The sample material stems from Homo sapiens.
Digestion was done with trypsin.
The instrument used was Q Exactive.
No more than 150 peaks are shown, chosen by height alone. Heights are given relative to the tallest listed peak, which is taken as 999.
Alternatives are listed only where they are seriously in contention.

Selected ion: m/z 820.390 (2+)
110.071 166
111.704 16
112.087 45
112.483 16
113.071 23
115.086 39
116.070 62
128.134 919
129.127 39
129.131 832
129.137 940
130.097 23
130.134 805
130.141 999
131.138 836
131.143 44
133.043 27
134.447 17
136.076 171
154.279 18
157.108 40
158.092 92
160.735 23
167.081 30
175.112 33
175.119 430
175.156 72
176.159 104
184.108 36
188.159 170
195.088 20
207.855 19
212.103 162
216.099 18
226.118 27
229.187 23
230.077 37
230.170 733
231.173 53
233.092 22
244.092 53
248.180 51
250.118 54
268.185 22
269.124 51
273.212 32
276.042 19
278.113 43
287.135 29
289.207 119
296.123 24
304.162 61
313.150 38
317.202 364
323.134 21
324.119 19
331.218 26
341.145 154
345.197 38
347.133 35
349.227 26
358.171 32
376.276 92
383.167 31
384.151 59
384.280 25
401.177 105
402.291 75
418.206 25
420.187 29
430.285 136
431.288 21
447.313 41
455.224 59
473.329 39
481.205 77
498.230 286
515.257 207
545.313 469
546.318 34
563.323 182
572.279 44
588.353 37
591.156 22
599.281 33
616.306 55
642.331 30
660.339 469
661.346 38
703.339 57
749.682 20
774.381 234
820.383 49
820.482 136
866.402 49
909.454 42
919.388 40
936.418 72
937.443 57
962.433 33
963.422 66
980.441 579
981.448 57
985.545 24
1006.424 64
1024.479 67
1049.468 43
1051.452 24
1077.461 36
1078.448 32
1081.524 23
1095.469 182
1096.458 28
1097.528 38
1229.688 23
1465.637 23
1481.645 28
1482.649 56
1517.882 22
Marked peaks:
y1 +R	175.119
y2 +E	304.162
y3 +N	418.206
y4 +P	515.257
y5 +T	616.306
y6 +S	703.339
y7 +Y	866.402
y8 +N	980.441
y9 +N(deam)	1095.469
b1 +(tmt)-S	317.202
b2 +L	430.285
b3 +D	545.313
b4 +N(deam)	660.339
b5 +N	774.381
b6 +Y	937.443
b7 +S	1024.479
y1-18	157.108
y1-17	158.092
y2-17	287.135
y3-17	401.177
y4-17	498.230
y5-17	599.281
y8-18	962.433
y8-17	963.422
y9-18	1077.461
y9-17	1078.448
b4-18	642.331
a1	289.207
a2	402.291
a6	909.454
int(PN-28)	184.108
int(PN)	212.103
int(NE-28)	216.099
int(N(deam)N)	230.077
int(NE)	244.092
int(NY-28)	250.118
int(NY)	278.113
int(TPN)	313.150
int(PNE-18)	323.134
int(PNE)	341.145
immonium R-17	112.087
immonium Y	136.076
intact tag	230.170
reporter	128.134
reporter	129.127
reporter	129.131
reporter	129.137
reporter	130.134
reporter	130.141
reporter	131.138
reporter	131.143
intact tag iso1	231.173
b2 iso1	431.288
b3 iso1	546.318
b4 iso1	661.346
y8 iso1	981.448
Matches:
* (tmt)-SLDN(deam)NYSTPNER | firm
PTMs: a TMT 6/10/11-plex tag on the N-terminus and deamidation on N4
Theoretical neutral mass: 1638.7688 Da
Intensity explained: 81%
Protein match: Catenin delta-1 (CTNND1, O60716)
Protein positions: 899-910
Observed mass: 1638.765 Da
Residues the ladder does not order: none